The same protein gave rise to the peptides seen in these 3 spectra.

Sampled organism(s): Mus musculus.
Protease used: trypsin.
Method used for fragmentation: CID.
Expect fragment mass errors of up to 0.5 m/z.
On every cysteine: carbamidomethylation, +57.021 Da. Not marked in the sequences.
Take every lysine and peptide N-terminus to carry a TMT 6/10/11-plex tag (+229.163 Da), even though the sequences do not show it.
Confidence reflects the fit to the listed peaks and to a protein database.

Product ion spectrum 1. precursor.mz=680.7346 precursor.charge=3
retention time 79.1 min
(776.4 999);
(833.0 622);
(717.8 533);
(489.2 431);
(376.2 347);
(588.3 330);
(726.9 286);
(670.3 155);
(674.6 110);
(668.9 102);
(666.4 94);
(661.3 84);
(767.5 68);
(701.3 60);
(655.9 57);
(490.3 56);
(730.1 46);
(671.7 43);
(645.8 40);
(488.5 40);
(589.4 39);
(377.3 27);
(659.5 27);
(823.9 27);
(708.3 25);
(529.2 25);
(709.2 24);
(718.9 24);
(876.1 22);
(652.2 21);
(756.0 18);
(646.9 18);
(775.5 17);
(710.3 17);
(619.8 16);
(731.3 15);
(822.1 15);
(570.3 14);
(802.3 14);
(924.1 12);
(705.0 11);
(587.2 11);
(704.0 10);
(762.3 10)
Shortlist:
1. WIGGSPPADQTLVIK (99%)
Fragment ions: 376.2 y1 | 489.2 y2 | 588.3 y3 | 701.3 y4 | 655.9 y10^2 | 529.2 b2 | 730.1 b5 | 670.3 b11^2 | 726.9 b12^2 | 776.4 b13^2 | 833.0 b14^2 | 661.3 b11-H2O^2 | 717.8 b12-H2O^2 | 823.9 b14-H2O^2 | 674.6 precursor-H2O^3 | 377.3 y1 iso1 | 490.3 y2 iso1 | 589.4 y3 iso1

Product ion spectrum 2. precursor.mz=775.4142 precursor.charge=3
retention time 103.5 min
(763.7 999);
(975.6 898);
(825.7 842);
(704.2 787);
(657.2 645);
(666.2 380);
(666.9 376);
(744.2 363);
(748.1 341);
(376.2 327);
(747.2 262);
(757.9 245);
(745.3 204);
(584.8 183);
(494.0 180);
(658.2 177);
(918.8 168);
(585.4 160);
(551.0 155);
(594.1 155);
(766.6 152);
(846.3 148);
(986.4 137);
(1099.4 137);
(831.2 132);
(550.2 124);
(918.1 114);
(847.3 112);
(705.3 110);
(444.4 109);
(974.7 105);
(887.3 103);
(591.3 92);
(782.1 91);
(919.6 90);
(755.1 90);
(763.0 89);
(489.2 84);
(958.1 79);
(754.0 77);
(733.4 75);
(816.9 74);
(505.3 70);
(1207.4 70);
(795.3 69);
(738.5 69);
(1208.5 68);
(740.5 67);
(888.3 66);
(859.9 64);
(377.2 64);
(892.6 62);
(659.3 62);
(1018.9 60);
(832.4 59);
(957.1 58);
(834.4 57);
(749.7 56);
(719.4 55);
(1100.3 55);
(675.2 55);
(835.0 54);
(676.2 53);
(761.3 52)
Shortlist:
1. MWNLIVLSYGSSSPALSNR (99%)
Fragment ions: 376.2 y3 | 489.2 y4 | 657.2 y6 | 744.2 y7 | 831.2 y8 | 719.4 y14^2 | 887.3 b5 | 986.4 b6 | 1099.4 b7 | 675.2 b9^2 | 704.2 b10^2 | 747.2 b11^2 | 834.4 b13^2 | 918.8 b15^2 | 1207.4 y12-H2O | 666.2 b9-H2O^2 | 825.7 b13-H2O^2 | 377.2 y3 iso1 | 658.2 y6 iso1 | 745.3 y7 iso1 | 888.3 b5 iso1 | 1100.3 b7 iso1

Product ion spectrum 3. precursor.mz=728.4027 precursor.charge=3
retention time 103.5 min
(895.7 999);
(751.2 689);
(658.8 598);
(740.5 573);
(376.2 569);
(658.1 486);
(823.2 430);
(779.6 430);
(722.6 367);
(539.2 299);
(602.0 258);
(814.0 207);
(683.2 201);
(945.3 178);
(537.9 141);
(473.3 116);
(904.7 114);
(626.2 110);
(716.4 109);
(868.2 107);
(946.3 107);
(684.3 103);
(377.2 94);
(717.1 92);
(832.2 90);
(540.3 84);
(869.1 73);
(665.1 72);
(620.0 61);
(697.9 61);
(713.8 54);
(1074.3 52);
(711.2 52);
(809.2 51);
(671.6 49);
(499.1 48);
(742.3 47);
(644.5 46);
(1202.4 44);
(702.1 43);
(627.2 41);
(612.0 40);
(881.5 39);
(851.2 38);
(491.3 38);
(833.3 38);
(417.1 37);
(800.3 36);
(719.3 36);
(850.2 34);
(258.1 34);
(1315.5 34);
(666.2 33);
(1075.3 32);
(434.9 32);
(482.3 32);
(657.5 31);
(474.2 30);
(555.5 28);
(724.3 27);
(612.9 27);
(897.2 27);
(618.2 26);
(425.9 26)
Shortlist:
1. MAWTLIEQLQGGSYK (99%)
Fragment ions: 376.2 y1 | 539.2 y2 | 626.2 y3 | 683.2 y4 | 740.5 y5 | 868.2 y6 | 491.3 y7^2 | 555.5 y8^2 | 620.0 y9^2 | 618.2 b3 | 719.3 b4 | 832.2 b5 | 945.3 b6 | 473.3 b6^2 | 1074.3 b7 | 537.9 b7^2 | 1202.4 b8 | 602.0 b8^2 | 1315.5 b9 | 658.8 b9^2 | 751.2 b11^2 | 779.6 b12^2 | 823.2 b13^2 | 904.7 b14^2 | 851.2 y6-NH3 | 895.7 b14-H2O^2 | 377.2 y1 iso1 | 540.3 y2 iso1 | 627.2 y3 iso1 | 684.3 y4 iso1 | 833.3 b5 iso1 | 869.1 y6 iso1 | 946.3 b6 iso1 | 1075.3 b7 iso1

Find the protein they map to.
Gamma-aminobutyric acid type B receptor subunit 1 (Gabbr1, Q9WV18).

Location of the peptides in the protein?
MWNLIVLSYGSSSPALSNR (258-276), MAWTLIEQLQGGSYK (533-547), WIGGSPPADQTLVIK (567-581).

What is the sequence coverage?
A total of 49 of 960 residues (5%).